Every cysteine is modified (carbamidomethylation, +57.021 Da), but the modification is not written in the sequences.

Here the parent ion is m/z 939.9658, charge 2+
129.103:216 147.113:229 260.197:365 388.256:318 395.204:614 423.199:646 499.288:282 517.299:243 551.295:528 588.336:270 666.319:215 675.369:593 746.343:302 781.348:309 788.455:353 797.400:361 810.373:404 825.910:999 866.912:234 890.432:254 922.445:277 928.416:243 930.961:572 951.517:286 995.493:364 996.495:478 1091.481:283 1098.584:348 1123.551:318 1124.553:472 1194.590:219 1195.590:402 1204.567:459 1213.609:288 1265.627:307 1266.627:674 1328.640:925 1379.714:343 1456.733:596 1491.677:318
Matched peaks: 147.113 y1; 260.197 y2; 388.256 y3; 517.299 y4; 588.336 y5; 675.369 y6; 788.455 y7; 951.517 y8; 1098.584 y9; 1213.609 y10; 1328.640 y11; 1456.733 y12; 797.400 y13^2; 825.910 y14^2; 890.432 y15^2; 423.199 b4; 551.295 b5; 666.319 b6; 781.348 b7; 928.416 b8; 1091.481 b9; 1204.567 b10; 1491.677 b13; 746.343 b13^2; 810.373 b14^2; 866.912 b15^2; 129.103 y1-H2O; 499.288 y4-H2O; 395.204 a4; 930.961 p-H2O^2
Best hit: VEGHKDDFYLSAEQLK 99%
Formula: C84H127N21O28; Monoisotopic mass: 1877.9159 Da; Error: +0.6 ppm; Backbone bonds with an ion: 15 of 15; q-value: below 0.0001; Protein: Ribonuclease R (rnr, A0A6L9JSF0); Residues: 101-116; Order taken from the database: none
Probable second peptide in the scan: VSQALIAAGAPADSEAHIR [z=2] - 995.493 y9; 1123.551 y11; 1194.590 y12; 1265.627 y13

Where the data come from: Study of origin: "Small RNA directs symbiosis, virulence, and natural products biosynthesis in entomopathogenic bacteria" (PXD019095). Sample from Photorhabdus laumondii. The study examines how the Hfq-dependent small RNA ArcZ controls specialized metabolite production in entomopathogenic bacteria by base-pairing with the mRNA of the repressor HexA. Label-free proteomics of bacterial cell pellets was used alongside transcriptomics to describe the regulon. The digesting enzyme was trypsin. These spectra were measured on Q Exactive.